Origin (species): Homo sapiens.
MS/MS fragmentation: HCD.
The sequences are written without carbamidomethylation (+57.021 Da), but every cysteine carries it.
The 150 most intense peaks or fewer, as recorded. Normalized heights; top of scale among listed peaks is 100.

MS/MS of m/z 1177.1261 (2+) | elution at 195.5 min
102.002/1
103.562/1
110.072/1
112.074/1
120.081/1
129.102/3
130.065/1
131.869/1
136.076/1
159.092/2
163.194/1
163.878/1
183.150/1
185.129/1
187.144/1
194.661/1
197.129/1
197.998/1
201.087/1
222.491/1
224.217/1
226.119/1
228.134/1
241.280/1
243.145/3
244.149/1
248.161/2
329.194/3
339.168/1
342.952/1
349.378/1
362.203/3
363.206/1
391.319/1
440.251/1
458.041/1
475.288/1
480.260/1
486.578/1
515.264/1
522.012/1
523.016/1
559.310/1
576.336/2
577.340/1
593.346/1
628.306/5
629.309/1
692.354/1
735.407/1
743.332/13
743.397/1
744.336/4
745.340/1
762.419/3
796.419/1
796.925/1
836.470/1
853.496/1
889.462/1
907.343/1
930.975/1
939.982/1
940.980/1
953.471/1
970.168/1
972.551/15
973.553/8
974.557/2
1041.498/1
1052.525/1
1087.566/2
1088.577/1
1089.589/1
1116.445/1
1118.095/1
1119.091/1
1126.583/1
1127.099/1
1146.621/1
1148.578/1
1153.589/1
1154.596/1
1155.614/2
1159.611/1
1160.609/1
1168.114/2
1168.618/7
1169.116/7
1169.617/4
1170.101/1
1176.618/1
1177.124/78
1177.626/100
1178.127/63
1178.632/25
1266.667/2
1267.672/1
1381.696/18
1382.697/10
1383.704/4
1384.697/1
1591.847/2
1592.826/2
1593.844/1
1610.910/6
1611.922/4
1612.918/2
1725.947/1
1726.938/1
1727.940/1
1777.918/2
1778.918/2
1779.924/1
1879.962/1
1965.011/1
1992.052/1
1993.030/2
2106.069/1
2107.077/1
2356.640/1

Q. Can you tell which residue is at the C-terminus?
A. Threonine, i.e. T.

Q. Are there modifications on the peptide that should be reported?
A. None.

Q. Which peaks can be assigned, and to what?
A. 248.16 -> y2, 362.20 -> y3, 475.29 -> y4, 576.34 -> y5, 762.42 -> y6, 972.55 -> y8, 1087.57 -> y9, 1610.91 -> y14, 1725.95 -> y15, 329.19 -> b3, 628.31 -> b6, 743.33 -> b7, 953.47 -> b9, 1153.59 -> b11, 1266.67 -> b12, 1381.70 -> b13, 1591.85 -> b15, 796.42 -> b15++, 1777.92 -> b16, 889.46 -> b16++, 939.98 -> b17++, 1992.05 -> b18, 2106.07 -> b19, 559.31 -> y5-NH3, 930.98 -> b17-H2O++, 1168.11 -> precursor-H2O++, 1168.62 -> precursor-NH3++, 1177.12 -> precursor++, 228.13 -> internal LN, 243.15 -> internal NK, 515.26 -> internal WTLN, 159.09 -> Imm-W, 244.15 -> internal NK 13C, 363.21 -> y3 13C, 577.34 -> y5 13C, 629.31 -> b6 13C, 744.34 -> b7 13C, 745.34 -> b7 13C2, 796.93 -> b15++ 13C, 973.55 -> y8 13C, 974.56 -> y8 13C2, 1088.58 -> y9 13C, 1089.59 -> y9 13C2, 1154.60 -> b11 13C, 1169.12 -> precursor-NH3++ 13C, 1169.62 -> precursor-NH3++ 13C2, 1177.63 -> precursor++ 13C, 1178.13 -> precursor++ 13C2, 1178.63 -> precursor++ 13C3, 1267.67 -> b12 13C, 1382.70 -> b13 13C, 1383.70 -> b13 13C2, 1384.70 -> b13 13C3, 1611.92 -> y14 13C, 1612.92 -> y14 13C2, 1726.94 -> y15 13C, 1727.94 -> y15 13C2, 1778.92 -> b16 13C, 1779.92 -> b16 13C2, 2107.08 -> b19 13C

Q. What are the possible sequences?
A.
1. ATRPSDDPLSLLDPLWTLNKT, firm

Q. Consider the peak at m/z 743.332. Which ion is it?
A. The ion at m/z 743.332 is b7, corresponding to the first 7 residues (ATRPSDD), charge 1+.

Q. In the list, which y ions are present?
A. y2, y3, y4, y5, y6, y8, y9, y14 and y15.

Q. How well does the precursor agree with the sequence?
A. Using the theoretical m/z of 1177.1235, one obtains an error of +2.2 ppm.